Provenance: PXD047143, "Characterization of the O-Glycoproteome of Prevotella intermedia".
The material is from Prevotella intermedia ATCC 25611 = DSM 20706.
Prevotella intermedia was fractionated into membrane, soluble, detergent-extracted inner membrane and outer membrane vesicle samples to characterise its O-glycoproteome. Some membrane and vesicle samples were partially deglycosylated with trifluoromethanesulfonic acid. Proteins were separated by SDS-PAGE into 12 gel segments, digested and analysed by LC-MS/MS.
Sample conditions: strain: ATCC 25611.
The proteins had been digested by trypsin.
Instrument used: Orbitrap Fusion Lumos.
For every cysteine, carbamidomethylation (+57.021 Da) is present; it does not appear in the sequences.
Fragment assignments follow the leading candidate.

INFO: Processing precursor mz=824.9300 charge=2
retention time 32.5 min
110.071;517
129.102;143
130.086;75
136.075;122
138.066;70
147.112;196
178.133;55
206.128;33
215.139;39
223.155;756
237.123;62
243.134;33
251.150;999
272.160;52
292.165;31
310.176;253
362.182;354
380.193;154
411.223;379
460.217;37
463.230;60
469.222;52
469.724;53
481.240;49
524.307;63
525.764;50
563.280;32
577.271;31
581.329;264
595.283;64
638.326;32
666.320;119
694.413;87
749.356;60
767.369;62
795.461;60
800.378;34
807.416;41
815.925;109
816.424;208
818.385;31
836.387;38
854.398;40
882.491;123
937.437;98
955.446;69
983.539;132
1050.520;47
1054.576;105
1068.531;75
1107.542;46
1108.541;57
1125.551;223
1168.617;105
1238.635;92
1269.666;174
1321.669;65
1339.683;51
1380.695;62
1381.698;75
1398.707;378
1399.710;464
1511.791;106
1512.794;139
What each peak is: 110.07 (Imm-H); 129.10 (y1-H2O+); 130.09 (y1-NH3+); 136.08 (Imm-Y); 147.11 (y1+); 215.14 (internal TL); 223.16 (a2+); 243.13 (internal LE); 251.15 (b2+); 272.16 (internal TLG); 292.17 (y2-H2O+); 310.18 (y2+); 362.18 (b3-H2O+); 380.19 (b3+); 411.22 (y3+); 463.23 (b4-H2O+); 469.22 (b9-H2O++); 469.72 (b9-H2O++ 13C); 481.24 (b4+); 524.31 (y4+); 525.76 (b10-H2O++); 563.28 (b11++); 577.27 (b5-H2O+); 581.33 (y5+); 595.28 (b5+); 638.33 (a6+); 666.32 (b6+); 694.41 (y6+); 749.36 (b7-H2O+); 767.37 (b7+); 795.46 (y7+); 815.93 (precursor-H2O++); 816.42 (precursor-NH3++); 836.39 (b8-H2O+); 854.40 (b8+); 882.49 (y8+); 937.44 (b9-H2O+); 955.45 (b9+); 983.54 (y9+); 1050.52 (b10-H2O+); 1054.58 (y10+); 1068.53 (b10+); 1107.54 (b11-H2O+); 1108.54 (b11-H2O+ 13C); 1125.55 (b11+); 1168.62 (y11+); 1238.64 (b12+); 1269.67 (y12+); 1321.67 (b13-H2O+); 1339.68 (b13+); 1380.70 (y13-H2O+); 1381.70 (y13-H2O+ 13C); 1398.71 (y13+); 1399.71 (y13+ 13C); 1511.79 (y14+); 1512.79 (y14+ 13C)
Proposed sequence: HLETNATSTLGITYK
Match confidence: confident
Not ruled out: none in contention
Modifications: none
Precursor neutral mass: 1647.845 Da
Stretches of unproven order: none